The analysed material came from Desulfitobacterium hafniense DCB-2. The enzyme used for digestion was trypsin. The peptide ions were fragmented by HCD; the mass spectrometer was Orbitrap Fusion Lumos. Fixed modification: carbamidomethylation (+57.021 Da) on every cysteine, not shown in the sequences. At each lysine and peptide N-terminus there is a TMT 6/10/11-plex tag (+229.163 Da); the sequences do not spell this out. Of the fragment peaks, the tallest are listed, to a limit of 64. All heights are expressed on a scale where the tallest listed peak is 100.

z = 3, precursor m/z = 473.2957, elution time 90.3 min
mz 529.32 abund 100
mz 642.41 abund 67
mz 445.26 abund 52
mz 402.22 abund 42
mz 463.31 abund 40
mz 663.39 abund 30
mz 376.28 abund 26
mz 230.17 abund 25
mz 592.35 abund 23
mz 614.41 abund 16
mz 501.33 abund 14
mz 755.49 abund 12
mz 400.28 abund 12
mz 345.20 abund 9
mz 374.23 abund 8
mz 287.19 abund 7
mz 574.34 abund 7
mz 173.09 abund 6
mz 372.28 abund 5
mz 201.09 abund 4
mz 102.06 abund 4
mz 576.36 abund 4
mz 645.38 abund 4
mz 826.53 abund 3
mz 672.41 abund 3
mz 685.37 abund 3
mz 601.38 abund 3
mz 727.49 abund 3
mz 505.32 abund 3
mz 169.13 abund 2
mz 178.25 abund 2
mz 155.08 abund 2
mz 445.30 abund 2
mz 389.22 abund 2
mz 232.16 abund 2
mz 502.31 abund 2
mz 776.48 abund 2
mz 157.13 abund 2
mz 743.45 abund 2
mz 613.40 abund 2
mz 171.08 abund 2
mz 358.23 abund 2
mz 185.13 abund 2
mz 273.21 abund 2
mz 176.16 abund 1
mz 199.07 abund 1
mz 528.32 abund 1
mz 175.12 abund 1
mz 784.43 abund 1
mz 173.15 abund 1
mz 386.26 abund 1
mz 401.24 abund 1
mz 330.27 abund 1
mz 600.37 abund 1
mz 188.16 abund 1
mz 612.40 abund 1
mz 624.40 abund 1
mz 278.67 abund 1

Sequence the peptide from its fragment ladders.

The neutral mass calculated from the precursor m/z 473.2957 and charge 3+ is 1416.865 Da.

The y ions, taken from the C-terminus, build up from water plus a proton (19.018):
y1 376.28: +357.26 = K(+229.16)
y2 463.31: +87.03 = S
y3 592.35: +129.04 = E
y4 663.39: +71.04 = A
y5 776.48: +113.09 = L/I
Last y -> MH+ (whole peptide): 641.39 = a gap, left open

b ladder from the N-terminus, baseline proton = 1.007:
b1 287.19: +286.18 = G with the terminal +229.16
b2 400.28: +113.09 = L/I
b3 529.32: +129.04 = E
b4 642.41: +113.09 = L/I
b5 755.49: +113.08 = L/I
b6 826.53: +71.04 = A
Remaining mass between the last b ion and MH+ - H2O: 573.33 = a gap, left open

Assigned peptide GLEIIAESK, theoretical mass 1416.859 Da. The steps do not tell L from I, so the letters chosen there are not shown by the ladders.

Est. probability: 0.99
Peaks accounted for:
- 102.06: imm. E
- 157.13: int IA-CO
- 173.09: int AE-CO
- 185.13: int IA
- 201.09: int AE
- 230.17: tag ion
- 232.16: y2 2+
- 287.19: b1
- 372.28: a2
- 376.28: y1
- 400.28: b2
- 445.30: y2-H2O
- 463.31: y2
- 501.33: a3
- 529.32: b3
- 574.34: y3-H2O
- 592.35: y3
- 614.41: a4
- 624.40: b4-H2O
- 642.41: b4
- 645.38: y4-H2O
- 663.39: y4
- 727.49: a5
- 755.49: b5
- 776.48: y5
- 826.53: b6